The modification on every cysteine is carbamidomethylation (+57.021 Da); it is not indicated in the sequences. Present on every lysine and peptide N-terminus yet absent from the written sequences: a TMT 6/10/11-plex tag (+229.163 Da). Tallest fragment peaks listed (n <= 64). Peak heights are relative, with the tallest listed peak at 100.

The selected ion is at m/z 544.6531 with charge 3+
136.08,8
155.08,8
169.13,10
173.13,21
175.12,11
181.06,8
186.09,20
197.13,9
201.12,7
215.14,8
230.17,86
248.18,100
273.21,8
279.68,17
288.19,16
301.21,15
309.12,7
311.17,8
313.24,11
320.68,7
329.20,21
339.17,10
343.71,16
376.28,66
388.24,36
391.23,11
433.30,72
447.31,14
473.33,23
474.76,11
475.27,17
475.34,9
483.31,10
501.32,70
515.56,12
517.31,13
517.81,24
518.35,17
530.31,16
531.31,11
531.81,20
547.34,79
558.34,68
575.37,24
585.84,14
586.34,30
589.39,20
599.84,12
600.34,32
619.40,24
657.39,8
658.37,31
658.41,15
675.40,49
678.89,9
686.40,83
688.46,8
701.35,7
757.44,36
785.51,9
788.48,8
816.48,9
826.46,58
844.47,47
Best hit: ASLGQASIQNGK (confident)
Mods: only the fixed ones
Precursor error: -2.0 ppm
Share of listed intensity explained: 60%
Cleavages seen: 11 of 11
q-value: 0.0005
Species: Homo sapiens
Residues whose order the peaks leave open: none
Assigned peaks:
136.08,8 "?"
155.08,8 "?"
169.13,10 "?"
173.13,21 "SL-CO internal"
175.12,11 "?"
181.06,8 "?"
186.09,20 "GQ internal"
197.13,9 "?"
201.12,7 "SL internal"
215.14,8 "?"
230.17,86 "intact tag"
248.18,100 "?"
273.21,8 "a1+"
279.68,17 "?"
288.19,16 "?"
301.21,15 "b1+"
309.12,7 "?"
311.17,8 "?"
313.24,11 "?"
320.68,7 "?"
329.20,21 "?"
339.17,10 "?"
343.71,16 "?"
376.28,66 "y1+"
388.24,36 "b2+"
391.23,11 "?"
433.30,72 "y2+"
447.31,14 "?"
473.33,23 "a3+"
474.76,11 "?"
475.27,17 "?"
475.34,9 "?"
483.31,10 "b3-H2O+"
501.32,70 "b3+"
515.56,12 "?"
517.31,13 "?"
517.81,24 "?"
518.35,17 "?"
530.31,16 "y3-NH3+"
531.31,11 "?"
531.81,20 "?"
547.34,79 "y3+"
558.34,68 "b4+"
575.37,24 "?"
585.84,14 "?"
586.34,30 "?"
589.39,20 "?"
599.84,12 "?"
600.34,32 "?"
619.40,24 "?"
657.39,8 "y4-H2O+"
658.37,31 "y4-NH3+"
658.41,15 "a5+"
675.40,49 "y4+"
678.89,9 "?"
686.40,83 "b5+"
688.46,8 "?"
701.35,7 "?"
757.44,36 "b6+"
785.51,9 "?"
788.48,8 "y5+"
816.48,9 "precursor++"
826.46,58 "b7-H2O+"
844.47,47 "b7+"

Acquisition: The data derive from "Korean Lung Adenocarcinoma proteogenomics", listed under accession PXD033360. Source species: Homo sapiens. Sample conditions: material: lung tissue; clinical group: never-smoker lung adenocarcinoma without EGFR or ALK alteration; extract: tryptic peptides, high-pH reversed-phase fraction, global proteome; fraction: 7. The sample was digested using trypsin. Peptides were fragmented with HCD and the spectra were recorded on Q Exactive.